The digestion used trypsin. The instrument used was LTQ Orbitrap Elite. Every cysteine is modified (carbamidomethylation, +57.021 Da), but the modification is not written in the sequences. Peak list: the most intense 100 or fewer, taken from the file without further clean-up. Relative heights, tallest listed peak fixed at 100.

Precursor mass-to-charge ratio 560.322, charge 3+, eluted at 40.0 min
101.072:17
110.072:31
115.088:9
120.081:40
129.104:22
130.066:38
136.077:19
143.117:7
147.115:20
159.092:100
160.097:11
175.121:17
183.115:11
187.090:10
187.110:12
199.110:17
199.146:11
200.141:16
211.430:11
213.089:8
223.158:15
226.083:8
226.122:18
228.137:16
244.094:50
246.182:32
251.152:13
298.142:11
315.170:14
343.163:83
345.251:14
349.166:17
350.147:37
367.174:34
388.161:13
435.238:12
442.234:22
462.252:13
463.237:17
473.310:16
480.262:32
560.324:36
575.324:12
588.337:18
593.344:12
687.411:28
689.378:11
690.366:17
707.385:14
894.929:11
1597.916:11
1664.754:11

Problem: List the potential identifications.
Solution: QTHLINWVVDQVVK
Estimated confidence: 0.99
Could also be: none close

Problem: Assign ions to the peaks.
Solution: 159.09 = Imm-W, 343.16 = int(VDQ), 244.09 = int(DQ), 350.15 = b3-NH3, 367.17 = b3, 246.18 = y2, 480.26 = b4, 110.07 = Imm-H, 687.41 = y6, 129.10 = y1-H2O, 442.23 = int(VVDQ), 147.12 = y1, 588.34 = y5, 690.37 = b6-NH3, 463.24 = b4-NH3, 101.07 = a1, 349.17 = b3-H2O, 200.14 = int(IN-CO), 228.14 = int(IN), 473.31 = y4, 223.16 = int(HL-CO), 707.39 = b6, 345.25 = y3, 251.15 = int(HL), 462.25 = b4-H2O, 593.34 = b5, 160.10 = Imm-W iso1, 199.15 = int(VV), 689.38 = b6-H2O, 213.09 = b2-NH3

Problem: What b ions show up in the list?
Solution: b3, b4, b5 and b6.

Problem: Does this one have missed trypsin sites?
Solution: Zero.

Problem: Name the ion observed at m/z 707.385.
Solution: The ion at m/z 707.385 is b6, corresponding to the first 6 residues (QTHLIN), charge 1+.

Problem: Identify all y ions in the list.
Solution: y1, y2, y3, y4, y5 and y6.